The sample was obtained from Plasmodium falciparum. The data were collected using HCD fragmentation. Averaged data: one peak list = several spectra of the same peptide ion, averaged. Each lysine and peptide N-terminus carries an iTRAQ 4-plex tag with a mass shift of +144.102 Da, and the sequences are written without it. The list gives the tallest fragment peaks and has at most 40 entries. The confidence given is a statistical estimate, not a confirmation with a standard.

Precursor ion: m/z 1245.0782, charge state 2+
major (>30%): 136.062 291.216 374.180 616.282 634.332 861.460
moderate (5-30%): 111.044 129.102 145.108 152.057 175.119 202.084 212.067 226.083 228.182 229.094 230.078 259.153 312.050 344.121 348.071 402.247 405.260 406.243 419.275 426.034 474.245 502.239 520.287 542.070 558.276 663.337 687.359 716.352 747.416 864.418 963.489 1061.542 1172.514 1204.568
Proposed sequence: NDQNVNNDNINNDNINNDK (99%)
Modified residues: only the fixed ones; Elemental formula: C92[13C]6H157N33[15N]2O41; Theoretical neutral mass: 2488.1418 Da; Bonds covered: 13 of 18; Residues whose order the peaks leave open: V5-D8, N11-D13
Fragment matches: 291.22 = y1, 406.24 = y2, 520.29 = y3, 634.33 = y4, 747.42 = y5, 861.46 = y6, 1204.57 = y9, 716.35 = y11^2+, 259.15 = b1, 374.18 = b2, 502.24 = b3, 616.28 = b4, 1172.51 = b9, 474.25 = a3, 202.08 = internal ND-CO, 229.09 = internal NN, 230.08 = internal ND, 344.12 = internal NND, 145.11 = tag ion